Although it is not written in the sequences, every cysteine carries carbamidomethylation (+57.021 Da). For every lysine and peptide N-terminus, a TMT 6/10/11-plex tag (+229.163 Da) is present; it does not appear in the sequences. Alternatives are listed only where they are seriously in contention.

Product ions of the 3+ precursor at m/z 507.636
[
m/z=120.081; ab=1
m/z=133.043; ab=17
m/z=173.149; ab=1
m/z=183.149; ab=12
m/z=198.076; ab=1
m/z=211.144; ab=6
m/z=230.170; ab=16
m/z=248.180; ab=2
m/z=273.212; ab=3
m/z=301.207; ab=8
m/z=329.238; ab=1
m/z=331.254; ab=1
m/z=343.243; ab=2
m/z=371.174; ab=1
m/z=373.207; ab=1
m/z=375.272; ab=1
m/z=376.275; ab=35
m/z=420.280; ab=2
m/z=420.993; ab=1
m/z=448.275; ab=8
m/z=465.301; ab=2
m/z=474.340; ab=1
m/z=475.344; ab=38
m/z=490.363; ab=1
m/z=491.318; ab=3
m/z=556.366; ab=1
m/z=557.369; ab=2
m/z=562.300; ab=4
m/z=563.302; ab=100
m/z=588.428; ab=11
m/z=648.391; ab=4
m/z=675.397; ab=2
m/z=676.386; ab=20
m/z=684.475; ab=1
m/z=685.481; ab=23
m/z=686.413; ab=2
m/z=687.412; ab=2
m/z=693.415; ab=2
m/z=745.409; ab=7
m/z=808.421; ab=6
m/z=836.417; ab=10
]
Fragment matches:
- y1 +K, 376.275
- y2 +V, 475.344
- y3 +L, 588.428
- y4 +P, 685.481
- y4++, 343.243
- b1 +A, 301.207
- b2 +F, 448.275
- b3 +D, 563.302
- b4 +I, 676.386
- b5 +C, 836.417
- a1, 273.212
- a2, 420.280
- a4, 648.391
- a5, 808.421
- int PL-CO, 183.149
- int PL, 211.144
- int ICP, 371.174
- imm F, 120.081
- imm C(cam), 133.043
- whole tag, 230.170
Top hit: AFDICPLVK
Conf.: firm
Modified residues: only the fixed ones
Monoisotopic mass: 1519.8838 Da
Explained intensity: 89%
Organism: Homo sapiens
Precursor neutral mass: 1519.886 Da

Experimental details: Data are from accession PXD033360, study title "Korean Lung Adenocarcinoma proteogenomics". Species sampled: Homo sapiens. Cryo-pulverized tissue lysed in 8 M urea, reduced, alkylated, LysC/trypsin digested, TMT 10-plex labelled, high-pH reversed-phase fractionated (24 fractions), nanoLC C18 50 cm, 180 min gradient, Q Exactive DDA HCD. The sample: material: lung tissue; clinical group: never-smoker lung adenocarcinoma without EGFR or ALK alteration; extract: tryptic peptides, high-pH reversed-phase fraction, global proteome; fraction: 17. Proteolytic enzyme: trypsin. Instrument = Q Exactive; fragmentation = HCD.